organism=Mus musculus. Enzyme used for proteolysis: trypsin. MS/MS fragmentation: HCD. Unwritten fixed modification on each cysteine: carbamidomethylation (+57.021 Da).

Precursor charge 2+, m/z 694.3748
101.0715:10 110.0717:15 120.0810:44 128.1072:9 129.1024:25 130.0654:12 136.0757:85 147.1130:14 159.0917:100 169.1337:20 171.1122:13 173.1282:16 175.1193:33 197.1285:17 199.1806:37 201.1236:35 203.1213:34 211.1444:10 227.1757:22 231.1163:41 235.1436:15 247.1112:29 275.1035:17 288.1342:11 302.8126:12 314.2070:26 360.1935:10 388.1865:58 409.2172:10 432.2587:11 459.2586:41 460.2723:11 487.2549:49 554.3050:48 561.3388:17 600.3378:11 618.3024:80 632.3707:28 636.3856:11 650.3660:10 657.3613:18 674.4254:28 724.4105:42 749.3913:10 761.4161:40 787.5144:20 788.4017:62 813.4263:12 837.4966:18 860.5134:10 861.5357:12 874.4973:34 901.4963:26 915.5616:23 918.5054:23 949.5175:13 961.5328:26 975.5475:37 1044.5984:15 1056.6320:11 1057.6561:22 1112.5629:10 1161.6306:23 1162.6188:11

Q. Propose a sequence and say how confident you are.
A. (pyro)-QLYVLGLPAM(ox)QR, 99%

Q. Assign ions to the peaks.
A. y1 at 175.1193; y5 at 618.3024; y7 at 788.4017; y8 at 901.4963; b3 at 388.1865; b4 at 487.2549; b5 at 600.3378; b6 at 657.3613; y5-CH4SO at 554.3050; y7-CH4SO at 724.4105; y8-CH4SO at 837.4966; a2 at 197.1285; a3 at 360.1935; a4 at 459.2586; immonium Q at 101.0715; immonium Y at 136.0757
Likely interfering peptide: LLWTLESLVTGR, charge 2, m/z 694.40; its peaks: b2 at 227.1757; y4 at 432.2587; y6 at 632.3707; y7 at 761.4161; y8 at 874.4973; y9 at 975.5475; y10 at 1161.6306